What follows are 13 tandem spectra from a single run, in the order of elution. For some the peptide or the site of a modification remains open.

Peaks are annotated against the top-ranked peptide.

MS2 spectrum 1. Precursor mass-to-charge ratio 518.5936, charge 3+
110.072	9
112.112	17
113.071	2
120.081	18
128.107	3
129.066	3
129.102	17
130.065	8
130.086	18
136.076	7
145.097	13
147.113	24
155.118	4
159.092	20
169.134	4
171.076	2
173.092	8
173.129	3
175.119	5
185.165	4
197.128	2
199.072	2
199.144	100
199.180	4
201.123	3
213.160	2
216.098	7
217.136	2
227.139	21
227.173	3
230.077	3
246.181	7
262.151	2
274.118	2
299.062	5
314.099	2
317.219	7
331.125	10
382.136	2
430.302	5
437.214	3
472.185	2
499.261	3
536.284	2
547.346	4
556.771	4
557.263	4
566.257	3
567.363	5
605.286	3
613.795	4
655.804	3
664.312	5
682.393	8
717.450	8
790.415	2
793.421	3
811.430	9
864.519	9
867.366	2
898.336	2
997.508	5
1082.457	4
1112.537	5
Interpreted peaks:
110.072  Imm-H
129.102  y_1-H2O+
130.086  y_1-NH3+
147.113  y_1+
159.092  Imm-W
199.144  a_2+
216.098  internal TN
227.139  b_2+
230.077  internal ND
246.181  y_2+
317.219  y_3+
331.125  internal TND
382.136  internal EDH
430.302  y_4+
437.214  internal DHLA
499.261  y_8++
556.771  y_9++
557.263  b_5+
567.363  y_5+
605.286  y_10-NH3++
613.795  y_10++
655.804  y_11-NH3++
664.312  y_11++
682.393  y_6+
793.421  y_7-H2O+
811.430  y_7+
997.508  y_8+
1112.537  y_9+
Candidate sequences:
1. [+26.0157]-SLTNDWEDHLAVK (confidence 85%)
2. something else (confidence 15%)
Mass error: +4.4 ppm; Matched intensity: 64%; Residues the ladder does not order: S1-L2

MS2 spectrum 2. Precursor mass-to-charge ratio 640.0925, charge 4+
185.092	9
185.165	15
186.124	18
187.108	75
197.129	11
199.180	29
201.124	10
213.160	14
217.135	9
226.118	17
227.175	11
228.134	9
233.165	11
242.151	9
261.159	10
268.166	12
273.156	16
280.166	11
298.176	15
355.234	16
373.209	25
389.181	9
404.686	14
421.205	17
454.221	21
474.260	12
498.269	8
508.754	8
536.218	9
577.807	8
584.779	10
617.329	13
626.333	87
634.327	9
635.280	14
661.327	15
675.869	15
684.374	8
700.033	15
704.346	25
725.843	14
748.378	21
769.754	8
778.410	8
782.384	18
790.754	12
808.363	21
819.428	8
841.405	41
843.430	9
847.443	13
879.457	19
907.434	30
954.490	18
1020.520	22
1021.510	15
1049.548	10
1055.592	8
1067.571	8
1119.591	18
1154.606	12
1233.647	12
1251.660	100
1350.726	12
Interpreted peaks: none
Candidate sequences: not identified

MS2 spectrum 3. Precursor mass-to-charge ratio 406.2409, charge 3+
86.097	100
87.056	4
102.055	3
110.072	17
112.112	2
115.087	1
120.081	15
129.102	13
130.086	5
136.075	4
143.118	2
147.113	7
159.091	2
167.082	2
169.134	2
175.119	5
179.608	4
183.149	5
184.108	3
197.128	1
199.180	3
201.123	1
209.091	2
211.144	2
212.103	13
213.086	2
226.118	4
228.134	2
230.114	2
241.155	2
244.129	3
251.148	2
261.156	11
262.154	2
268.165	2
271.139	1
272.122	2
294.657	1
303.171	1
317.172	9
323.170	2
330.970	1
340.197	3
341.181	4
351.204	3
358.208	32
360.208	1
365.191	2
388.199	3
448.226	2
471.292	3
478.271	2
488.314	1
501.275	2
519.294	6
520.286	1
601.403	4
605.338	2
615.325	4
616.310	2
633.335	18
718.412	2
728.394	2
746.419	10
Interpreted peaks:
86.097  Imm-L/I
87.056  Imm-N
102.055  Imm-E
110.072  Imm-H
129.102  y_1-H2O+
130.086  y_1-NH3+
147.113  y_1+
179.608  y_3++
183.149  internal IP-CO
184.108  internal PN-CO
211.144  internal IP
212.103  internal PN
228.134  internal IN
241.155  a_2+
244.129  y_2-NH3+
251.148  b_4-H2O++
261.156  y_2+
317.172  b_5++
340.197  y_3-H2O+
341.181  y_3-NH3+
358.208  y_3+
365.191  internal HIN
388.199  b_3-H2O+
471.292  y_4+
519.294  b_4+
605.338  a_5+
615.325  b_5-H2O+
616.310  b_5-NH3+
633.335  b_5+
746.419  b_6+
Candidate sequences:
1. [+26.0157]-ELHINLIPNK (confidence 85%)
2. something else (confidence 15%)
Mass error: +2.7 ppm; Matched intensity: 79%; Residues the ladder does not order: E1-I4

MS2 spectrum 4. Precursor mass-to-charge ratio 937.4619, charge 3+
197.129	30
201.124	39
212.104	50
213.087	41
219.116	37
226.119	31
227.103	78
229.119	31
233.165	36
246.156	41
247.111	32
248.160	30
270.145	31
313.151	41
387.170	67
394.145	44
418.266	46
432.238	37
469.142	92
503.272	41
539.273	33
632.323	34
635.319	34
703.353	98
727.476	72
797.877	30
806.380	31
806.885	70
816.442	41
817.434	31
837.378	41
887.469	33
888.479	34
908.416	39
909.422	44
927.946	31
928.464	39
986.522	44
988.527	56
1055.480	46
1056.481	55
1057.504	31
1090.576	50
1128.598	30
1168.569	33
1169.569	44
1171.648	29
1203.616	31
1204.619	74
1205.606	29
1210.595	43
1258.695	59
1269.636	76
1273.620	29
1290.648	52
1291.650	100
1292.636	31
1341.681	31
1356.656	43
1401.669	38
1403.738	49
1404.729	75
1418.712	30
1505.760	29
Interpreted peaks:
201.124  b_2+
888.479  y_16-NH3++
1128.598  y_10+
Candidate sequences:
1. VTEDGEQEQIPELPDPSLEM[+15.9949]GILPR picked at isotope +2 (confidence 25%)
2. KQESYNSESSVDNAASQTPIGRNLGR picked at isotope +2 (confidence 10%)
3. something else (confidence 65%)
The fragments do not clearly separate these candidates.

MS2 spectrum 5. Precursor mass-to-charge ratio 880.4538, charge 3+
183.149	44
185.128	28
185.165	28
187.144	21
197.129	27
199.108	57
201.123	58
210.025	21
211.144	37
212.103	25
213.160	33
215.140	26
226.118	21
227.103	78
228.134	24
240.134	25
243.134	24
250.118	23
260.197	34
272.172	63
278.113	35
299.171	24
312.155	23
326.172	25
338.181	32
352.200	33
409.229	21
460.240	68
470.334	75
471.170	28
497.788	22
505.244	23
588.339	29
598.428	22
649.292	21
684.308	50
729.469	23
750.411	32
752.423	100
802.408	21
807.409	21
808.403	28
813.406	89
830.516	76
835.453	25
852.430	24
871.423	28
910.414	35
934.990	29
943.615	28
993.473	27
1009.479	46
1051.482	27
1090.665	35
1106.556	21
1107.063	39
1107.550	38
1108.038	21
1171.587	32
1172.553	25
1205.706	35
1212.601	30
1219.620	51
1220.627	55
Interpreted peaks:
187.144  y_3++
197.129  b_2-H2O+
215.140  b_2+
260.197  y_2+
326.172  internal PEV
352.200  b_3+
470.334  y_4+
505.244  b_9++
598.428  y_5+
684.308  b_6+
729.469  y_6+
830.516  y_7+
910.414  b_8+
943.615  y_8+
1009.479  b_9+
1090.665  y_9+
1172.553  b_10+
1205.706  y_10+
1212.601  y_20++
Candidate sequences:
1. TLHQGM[+15.9949]PEVYNFDFITMKPILK picked at isotope +1 (confidence 90%)
2. TLHQGM[+15.9949]PEVYN[+0.9840]FDFITMKPILK (confidence 5%)
A deamidated peptide is hard to tell from a heavier isotope of the unmodified one.
Elemental formula: C122H188N28O33S2; Matched intensity: 30%; Source protein: Phospholipase B-like 1 (PLBD1, Q6P4A8); Residues: 528-549; Residues the ladder does not order: T1-L2, Q4-M6, P7-E8, N11-F12, L21-K22

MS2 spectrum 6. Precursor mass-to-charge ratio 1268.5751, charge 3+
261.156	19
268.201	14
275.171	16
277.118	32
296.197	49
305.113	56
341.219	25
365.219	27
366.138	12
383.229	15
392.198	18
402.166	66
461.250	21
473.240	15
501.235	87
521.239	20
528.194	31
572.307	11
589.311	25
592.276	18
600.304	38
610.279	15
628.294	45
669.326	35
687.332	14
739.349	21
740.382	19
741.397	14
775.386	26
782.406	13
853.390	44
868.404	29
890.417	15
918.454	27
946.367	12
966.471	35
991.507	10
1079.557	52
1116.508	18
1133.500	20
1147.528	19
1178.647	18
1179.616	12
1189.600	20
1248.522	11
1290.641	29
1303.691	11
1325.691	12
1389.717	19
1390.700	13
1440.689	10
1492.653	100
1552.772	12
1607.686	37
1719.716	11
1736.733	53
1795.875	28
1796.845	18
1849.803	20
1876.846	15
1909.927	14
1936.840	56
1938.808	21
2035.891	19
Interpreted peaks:
261.156  y_2+
341.219  b_3+
392.198  y_3+
521.239  y_4+
592.276  y_5+
853.390  y_7+
868.404  b_8+
966.471  y_8+
1079.557  y_9+
1325.691  y_11+
1876.846  y_16+
Candidate sequences:
1. NILPDEGEPTDEETTGDISDSM[+15.9949]DFVLLNFAEMNK picked at isotope +1 (confidence 90%)
Elemental formula: C161H248N38O64S2; Matched intensity: 17%; Source protein: Vacuolar protein sorting-associated protein 35 (VPS35, Q96QK1); Residues: 159-192; Residues the ladder does not order: N1-L3, P4-E8, P9-I18, S19-D23, F24-V25, N28-F29, N33-K34

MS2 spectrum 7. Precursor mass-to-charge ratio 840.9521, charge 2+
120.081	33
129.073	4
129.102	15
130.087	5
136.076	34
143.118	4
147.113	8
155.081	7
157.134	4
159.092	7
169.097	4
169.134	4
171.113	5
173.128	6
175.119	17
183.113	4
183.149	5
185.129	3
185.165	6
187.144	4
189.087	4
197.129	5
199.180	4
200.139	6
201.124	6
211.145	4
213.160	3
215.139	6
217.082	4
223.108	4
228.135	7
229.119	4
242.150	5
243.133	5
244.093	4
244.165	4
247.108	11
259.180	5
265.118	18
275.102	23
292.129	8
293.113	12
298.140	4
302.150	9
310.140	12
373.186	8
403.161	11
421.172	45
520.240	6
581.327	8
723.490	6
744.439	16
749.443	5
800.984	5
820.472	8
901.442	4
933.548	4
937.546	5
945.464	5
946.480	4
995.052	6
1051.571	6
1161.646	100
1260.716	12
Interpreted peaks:
120.081  Imm-F
136.076  Imm-Y
157.134  internal LA-CO
169.134  internal VP-CO
173.128  internal LS-CO
175.119  y_1+
183.113  internal LS-H2O
185.129  internal LA
197.129  internal VP
200.139  internal QV-CO
201.124  internal LS
228.135  internal QV
242.150  internal QL
265.118  a_2+
275.102  b_2-H2O+
292.129  internal YQ
293.113  b_2+
403.161  b_3-H2O+
421.172  b_3+
520.240  b_4+
581.327  y_10++
820.472  y_7+
933.548  y_8+
1161.646  y_10+
1260.716  y_11+
Candidate sequences:
1. [+42.0106]-SYQVPMLAQLSVFR (confidence 85%)
2. something else (confidence 15%)
Elemental formula: C77H121N19O21S; Mass error: +11.4 ppm; Matched intensity: 63%; Source protein: Glia-derived nexin (SERPINE2, P07093); Residues: 214-227; Residues the ladder does not order: S1-Y2, P5-M6, A8-F13

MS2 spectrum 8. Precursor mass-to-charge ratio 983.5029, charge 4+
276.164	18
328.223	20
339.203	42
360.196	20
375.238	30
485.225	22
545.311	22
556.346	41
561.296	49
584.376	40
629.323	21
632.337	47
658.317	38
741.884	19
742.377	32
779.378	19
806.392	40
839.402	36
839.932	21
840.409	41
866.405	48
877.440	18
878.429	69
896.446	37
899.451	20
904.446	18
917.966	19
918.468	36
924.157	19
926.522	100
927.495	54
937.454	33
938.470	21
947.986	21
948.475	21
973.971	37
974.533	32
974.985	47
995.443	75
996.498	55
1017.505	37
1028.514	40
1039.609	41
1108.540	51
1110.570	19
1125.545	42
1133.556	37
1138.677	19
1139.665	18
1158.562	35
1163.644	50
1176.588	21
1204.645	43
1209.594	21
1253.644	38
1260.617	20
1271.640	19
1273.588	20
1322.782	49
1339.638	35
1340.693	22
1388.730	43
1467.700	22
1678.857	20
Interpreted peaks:
276.164  y_2+
328.223  b_3+
375.238  y_3+
561.296  y_5+
632.337  y_6+
779.378  y_7+
839.402  y_15++
866.405  y_8+
917.966  b_19-H2O++
918.468  b_19-NH3++
973.971  y_18-H2O++
974.985  b_20-NH3++
995.443  y_9+
1108.540  y_10+
1209.594  y_11+
Candidate sequences:
1. TLLPNLYHVGGASWAGASGLLSSPIQ[+0.9840]ETLESM[+15.9949]AGEVTR picked at isotope +1 (confidence 40%)
2. TLLPNLYHVGGASWAGASGLLSSPIQETLESM[+15.9949]AGEVTR picked at isotope +2 (confidence 35%)
3. TLLPN[+0.9840]LYHVGGASWAGASGLLSSPIQETLESM[+15.9949]AGEVTR picked at isotope +1 (confidence 15%)
A deamidated peptide is hard to tell from a heavier isotope of the unmodified one.
Source protein: F-actin-uncapping protein LRRC16A (CARMIL1, Q5VZK9); Residues: 732-769

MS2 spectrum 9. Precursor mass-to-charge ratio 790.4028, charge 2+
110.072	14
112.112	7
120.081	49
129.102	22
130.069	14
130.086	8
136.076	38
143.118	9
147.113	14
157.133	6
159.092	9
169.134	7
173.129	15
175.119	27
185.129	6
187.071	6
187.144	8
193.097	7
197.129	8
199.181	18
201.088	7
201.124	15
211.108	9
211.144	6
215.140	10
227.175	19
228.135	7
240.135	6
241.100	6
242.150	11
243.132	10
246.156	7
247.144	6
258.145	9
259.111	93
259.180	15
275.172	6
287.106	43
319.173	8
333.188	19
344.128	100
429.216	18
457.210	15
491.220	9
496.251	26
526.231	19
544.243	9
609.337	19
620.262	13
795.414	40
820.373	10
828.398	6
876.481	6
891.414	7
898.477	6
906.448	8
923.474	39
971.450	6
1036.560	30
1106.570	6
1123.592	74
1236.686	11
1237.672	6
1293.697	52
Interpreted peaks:
136.076  Imm-Y
159.092  Imm-W
173.129  internal LS-CO
175.119  y_1+
201.124  internal LS
240.135  internal GLS-H2O
242.150  internal LQ
246.156  y_2+
258.145  internal GLS
259.111  a_2+
287.106  b_2+
333.188  y_3+
344.128  b_3+
429.216  a_4+
457.210  b_4+
496.251  y_4+
526.231  b_5-H2O+
544.243  b_5+
609.337  y_5+
795.414  y_6+
906.448  y_7-NH3+
923.474  y_7+
1036.560  y_8+
1106.570  y_9-NH3+
1123.592  y_9+
1293.697  y_11+
Candidate sequences:
1. [+26.0157]-EMGLSLQWLYSAR (confidence 90%)
Mass error: +2.9 ppm; Matched intensity: 65%; Source protein: Transferrin receptor protein 1 (TFRC, P02786); Residues: 634-646; Residues the ladder does not order: E1-M2

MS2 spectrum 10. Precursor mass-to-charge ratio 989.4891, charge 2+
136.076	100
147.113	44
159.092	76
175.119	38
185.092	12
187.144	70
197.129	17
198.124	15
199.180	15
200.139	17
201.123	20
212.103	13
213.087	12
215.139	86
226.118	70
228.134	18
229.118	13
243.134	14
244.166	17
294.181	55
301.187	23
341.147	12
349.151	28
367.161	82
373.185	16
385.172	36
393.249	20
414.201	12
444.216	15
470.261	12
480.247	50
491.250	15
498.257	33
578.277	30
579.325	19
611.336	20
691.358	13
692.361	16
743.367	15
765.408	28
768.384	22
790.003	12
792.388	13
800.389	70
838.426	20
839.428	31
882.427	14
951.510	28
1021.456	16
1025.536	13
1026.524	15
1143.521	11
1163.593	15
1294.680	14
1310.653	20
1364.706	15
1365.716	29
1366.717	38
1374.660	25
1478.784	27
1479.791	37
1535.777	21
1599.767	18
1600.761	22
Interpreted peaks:
136.076  Imm-Y
147.113  y_1+
159.092  Imm-W
187.144  a_2+
197.129  b_2-H2O+
215.139  b_2+
294.181  y_2+
373.185  internal PQF
393.249  y_3+
579.325  y_4+
765.408  y_5+
768.384  y_12-CH4SO++
800.389  y_12++
951.510  y_7+
1163.593  y_9-CH4SO+
1310.653  y_10-CH4SO+
1374.660  y_10+
1535.777  y_12-CH4SO+
1599.767  y_12+
1600.761  y_12+ M+1
Candidate sequences:
1. TLYPQFM[+15.9949]ESVWWVFK picked at isotope +1 (confidence 99%)
Elemental formula: C98H133N19O23S; Matched intensity: 44%; Source protein: Isoleucine--tRNA ligase, cytoplasmic (IARS1, P41252); Residues: 150-164; Residues the ladder does not order: T1-L2, P4-Q5, F6-E8, S9-V10

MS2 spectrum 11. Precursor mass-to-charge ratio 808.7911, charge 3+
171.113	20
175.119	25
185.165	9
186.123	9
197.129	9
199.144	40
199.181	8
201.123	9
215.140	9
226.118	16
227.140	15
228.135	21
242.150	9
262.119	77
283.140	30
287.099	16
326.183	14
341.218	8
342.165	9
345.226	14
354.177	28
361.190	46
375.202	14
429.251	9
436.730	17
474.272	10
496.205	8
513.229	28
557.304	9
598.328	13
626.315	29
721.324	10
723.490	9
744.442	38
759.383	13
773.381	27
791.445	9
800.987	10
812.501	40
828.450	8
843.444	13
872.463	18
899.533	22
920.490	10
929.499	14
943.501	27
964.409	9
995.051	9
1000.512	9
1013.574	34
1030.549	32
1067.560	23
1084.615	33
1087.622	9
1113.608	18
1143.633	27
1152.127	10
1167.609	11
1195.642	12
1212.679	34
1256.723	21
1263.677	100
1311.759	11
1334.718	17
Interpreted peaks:
175.119  y_1+
199.144  a_2+
227.140  b_2+
287.099  internal DNG
341.218  internal VQL
342.165  b_3+
345.226  y_3+
375.202  internal FVQ
496.205  b_5-NH3+
513.229  b_5+
598.328  y_12-NH3++
626.315  b_6+
773.381  b_7+
812.501  y_8+
872.463  b_8+
899.533  y_9+
1000.512  b_9+
1013.574  y_10+
1084.615  y_11+
1113.608  b_10+
1195.642  b_11-NH3+
1212.679  b_11+
1311.759  y_13+
Candidate sequences:
1. [+26.0157]-SIDNGIFVQLVQANSPASLVGLR (confidence 50%)
2. something else (confidence 50%)

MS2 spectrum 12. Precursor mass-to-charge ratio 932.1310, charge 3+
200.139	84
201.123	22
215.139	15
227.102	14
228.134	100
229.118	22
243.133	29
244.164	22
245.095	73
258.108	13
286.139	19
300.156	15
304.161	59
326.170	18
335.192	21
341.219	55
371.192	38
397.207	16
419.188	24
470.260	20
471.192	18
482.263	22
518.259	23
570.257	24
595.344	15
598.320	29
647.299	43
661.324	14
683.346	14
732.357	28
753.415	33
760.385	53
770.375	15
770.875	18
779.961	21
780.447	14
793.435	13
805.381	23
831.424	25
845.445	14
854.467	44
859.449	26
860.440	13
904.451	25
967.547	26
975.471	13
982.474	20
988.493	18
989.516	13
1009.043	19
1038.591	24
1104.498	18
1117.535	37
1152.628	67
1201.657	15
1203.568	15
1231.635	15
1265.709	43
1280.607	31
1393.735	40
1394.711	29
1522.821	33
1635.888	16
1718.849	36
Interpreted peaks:
286.139  b_3+
300.156  internal DLA
304.161  y_2+
326.170  internal PEV
419.188  y_3+
471.192  internal PM[+15.9949]PE
518.259  y_4+
570.257  internal PM[+15.9949]PEV
647.299  y_5+
661.324  b_6+
683.346  internal PM[+15.9949]PEVL
732.357  b_7+
760.385  y_6+
831.424  b_8+
859.449  y_7+
988.493  y_8+
1117.535  y_9+
1280.607  y_10+
1718.849  y_14+
Candidate sequences:
1. GDLFDLAVPM[+15.9949]PEVLYEEVLEVDER picked at isotope +1 (confidence 99%)
Elemental formula: C125H193N27O43S; Matched intensity: 30%; Source protein: 5-oxoprolinase (OPLAH, O14841); Residues: 116-139; Residues the ladder does not order: G1-L3, F4-L6, P9-M10, P11-L14, E23-R24

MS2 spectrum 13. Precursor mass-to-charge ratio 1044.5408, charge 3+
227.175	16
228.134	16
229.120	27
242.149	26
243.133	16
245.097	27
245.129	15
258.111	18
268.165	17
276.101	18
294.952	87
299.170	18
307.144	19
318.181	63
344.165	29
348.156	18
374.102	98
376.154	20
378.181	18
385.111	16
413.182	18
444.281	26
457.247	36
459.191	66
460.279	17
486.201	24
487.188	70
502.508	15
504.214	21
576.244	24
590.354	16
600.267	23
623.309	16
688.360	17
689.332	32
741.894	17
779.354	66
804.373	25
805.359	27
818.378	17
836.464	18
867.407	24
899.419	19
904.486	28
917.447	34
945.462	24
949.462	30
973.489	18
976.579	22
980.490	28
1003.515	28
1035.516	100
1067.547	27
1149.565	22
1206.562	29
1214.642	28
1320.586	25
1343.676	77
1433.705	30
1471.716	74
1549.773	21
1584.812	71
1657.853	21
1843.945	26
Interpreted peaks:
229.120  b_2+
307.144  y_2+
378.181  y_3+
779.354  y_7+
899.419  b_7-H2O+
917.447  b_7+
945.462  y_18++
949.462  y_9+
1206.562  y_12+
1320.586  y_13+
1433.705  y_14+
Candidate sequences:
1. VEPEWYIPIIPM[+15.9949]VLINGAEGIGTGWAC[+57.0215]K picked at isotope +2 (confidence 90%)
Elemental formula: C145H221N33O40S2; Matched intensity: 16%; Source protein: DNA topoisomerase 2-beta (TOP2B, Q02880); Residues: 857-884; Residues the ladder does not order: V1-E2, P3-I7, P8-I10, P11-L14, G17-E19, G20-I21, G22-W25, C27-K28

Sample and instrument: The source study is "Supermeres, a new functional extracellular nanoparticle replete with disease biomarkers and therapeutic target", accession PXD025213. The biological material was derived from Homo sapiens. The sample was digested using trypsin. Spectra from Q Exactive Plus, fragmentation method HCD.